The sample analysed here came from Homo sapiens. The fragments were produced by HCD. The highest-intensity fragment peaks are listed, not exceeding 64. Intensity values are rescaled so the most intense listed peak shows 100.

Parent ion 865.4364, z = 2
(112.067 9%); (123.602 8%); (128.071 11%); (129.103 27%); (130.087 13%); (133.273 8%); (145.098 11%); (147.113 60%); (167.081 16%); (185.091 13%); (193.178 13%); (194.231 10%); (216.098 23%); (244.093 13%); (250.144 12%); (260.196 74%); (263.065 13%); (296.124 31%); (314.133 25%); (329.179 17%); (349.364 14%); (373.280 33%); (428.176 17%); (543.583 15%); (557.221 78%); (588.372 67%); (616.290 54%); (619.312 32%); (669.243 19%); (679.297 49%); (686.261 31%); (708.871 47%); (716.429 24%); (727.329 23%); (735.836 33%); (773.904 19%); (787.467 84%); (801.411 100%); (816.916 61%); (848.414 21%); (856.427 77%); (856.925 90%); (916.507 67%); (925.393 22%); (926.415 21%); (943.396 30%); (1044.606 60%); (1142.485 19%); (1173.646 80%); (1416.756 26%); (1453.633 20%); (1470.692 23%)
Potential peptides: {"PSENEEKEAQSQLIK": "99%"}
Mods: none; Formula: C72H120N20O29; Calculated monoisotopic mass: 1728.8530 Da; Intensity explained: 78%; Bond coverage: 13 of 14; Protein match: DnaJ homolog subfamily C member 3 (DNAJC3, Q13217); Species: Homo sapiens; Measured neutral mass: 1728.858 Da; Order not fixed by the main ion series: S11-Q12
Fragment ions:
856.925  precursor-17(2+)
787.467  y7
1173.646  y10
557.221  b5
856.427  precursor-18(2+)
260.196  y2
588.372  y5
916.507  y8
816.916  y14(2+)
147.113  y1
1044.606  y9
679.297  b12(2+)
708.871  y12(2+)
735.836  b13(2+)
373.280  y3
296.124  b3-18
686.261  b6
943.396  b8
129.103  y1-18
314.133  b3
716.429  y6
1470.692  b13
727.329  b13-17(2+)
216.098  int. QS
925.393  b8-18
1453.633  b13-17
669.243  b6-17
1142.485  b10
428.176  b4
329.179  int. KEA
167.081  b2-18
185.091  b2
130.087  y1-17
244.093  int. EN